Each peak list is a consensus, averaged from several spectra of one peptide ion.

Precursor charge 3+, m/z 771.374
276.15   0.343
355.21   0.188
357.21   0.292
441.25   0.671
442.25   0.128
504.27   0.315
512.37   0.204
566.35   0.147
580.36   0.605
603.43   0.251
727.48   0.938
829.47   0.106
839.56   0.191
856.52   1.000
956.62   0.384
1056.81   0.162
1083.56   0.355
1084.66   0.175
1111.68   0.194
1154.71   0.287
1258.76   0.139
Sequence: DVFAGIDPDLDAQVEFGTFQK
Match confidence: 90%
Other possibilities: none found
Modified residues: none | Chemical formula: C105H154N24O35 | Source protein: Photosystem II CP47 reaction center protein (psbB, P05641) | Position in protein: 477-497 | Taxon: Zea mays
Fragment matches:
y5	580.36
b6	603.43
y6	727.48
y7-NH3	839.56
y7	856.52
y9 or b20(2+)	1083.56
y10	1154.71

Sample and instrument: Source species: Zea mays. Fragmented using HCD. Fragments were measured at unit resolution, so match them within 0.5 m/z.